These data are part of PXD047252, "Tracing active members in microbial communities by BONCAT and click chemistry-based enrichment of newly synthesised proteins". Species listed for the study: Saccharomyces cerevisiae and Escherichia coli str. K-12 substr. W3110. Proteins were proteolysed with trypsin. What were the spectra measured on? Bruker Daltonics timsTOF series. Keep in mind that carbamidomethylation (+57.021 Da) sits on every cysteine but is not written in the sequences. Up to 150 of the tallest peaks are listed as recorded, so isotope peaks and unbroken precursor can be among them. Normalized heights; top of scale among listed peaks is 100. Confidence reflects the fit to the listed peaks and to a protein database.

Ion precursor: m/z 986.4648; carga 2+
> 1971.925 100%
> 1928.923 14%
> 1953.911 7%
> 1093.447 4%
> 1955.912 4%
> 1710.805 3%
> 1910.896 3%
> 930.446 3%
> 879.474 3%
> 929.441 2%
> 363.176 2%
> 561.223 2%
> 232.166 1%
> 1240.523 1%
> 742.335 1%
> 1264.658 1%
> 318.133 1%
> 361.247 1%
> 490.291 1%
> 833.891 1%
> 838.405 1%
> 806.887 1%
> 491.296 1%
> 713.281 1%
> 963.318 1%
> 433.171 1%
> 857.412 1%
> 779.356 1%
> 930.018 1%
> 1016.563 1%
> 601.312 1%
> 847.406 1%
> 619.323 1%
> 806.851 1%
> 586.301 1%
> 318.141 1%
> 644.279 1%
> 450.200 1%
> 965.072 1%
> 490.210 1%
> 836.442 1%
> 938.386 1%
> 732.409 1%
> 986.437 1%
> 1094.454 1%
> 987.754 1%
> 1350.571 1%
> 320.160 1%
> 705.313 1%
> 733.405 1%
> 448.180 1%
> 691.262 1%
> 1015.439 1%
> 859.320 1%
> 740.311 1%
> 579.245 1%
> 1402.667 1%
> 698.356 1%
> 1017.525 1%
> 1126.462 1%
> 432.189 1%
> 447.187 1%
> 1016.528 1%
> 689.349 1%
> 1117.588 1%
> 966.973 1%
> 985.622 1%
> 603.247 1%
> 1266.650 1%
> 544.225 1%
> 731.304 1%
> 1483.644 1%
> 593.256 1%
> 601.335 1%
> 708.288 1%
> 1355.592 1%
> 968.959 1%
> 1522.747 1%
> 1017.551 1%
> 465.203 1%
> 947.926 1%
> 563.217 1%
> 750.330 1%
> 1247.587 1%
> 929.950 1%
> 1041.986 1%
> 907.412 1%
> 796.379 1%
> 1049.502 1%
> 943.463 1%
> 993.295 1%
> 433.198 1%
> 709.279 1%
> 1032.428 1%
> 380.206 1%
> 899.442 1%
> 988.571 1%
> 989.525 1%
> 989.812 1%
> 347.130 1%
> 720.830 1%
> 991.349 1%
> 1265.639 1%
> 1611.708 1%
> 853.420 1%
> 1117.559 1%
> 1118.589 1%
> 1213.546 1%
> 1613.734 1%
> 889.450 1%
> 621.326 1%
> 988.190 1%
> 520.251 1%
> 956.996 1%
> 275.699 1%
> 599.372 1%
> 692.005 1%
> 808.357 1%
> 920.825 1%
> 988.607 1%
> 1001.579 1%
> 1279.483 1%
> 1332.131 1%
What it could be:
1) [+43.0058]-AFTSEEFTHFLEELTK (40%)
2) another sequence or form (60%)
Peak assignments: y3 at 361.247, b4-H2O at 432.189, b4 at 450.200, y4 at 490.291, b5-H2O at 561.223, b5 at 579.245, y5-H2O at 601.312, y5 at 619.323, b6 at 708.288, y6 at 732.409, y13-H2O^2+ at 796.379, y14-NH3^2+ at 847.406, y7 at 879.474, y15^2+ at 929.441, y15^2+ isotope at 929.950, b8-H2O at 938.386, y8 at 1016.528, y8 isotope at 1017.525, b9 at 1093.447, b9 isotope at 1094.454, y9 at 1117.588, y9 isotope at 1118.589, b10 at 1240.523, y10 at 1264.658, y12 at 1522.747, b13 at 1611.708, y14 at 1710.805, parent at 1971.925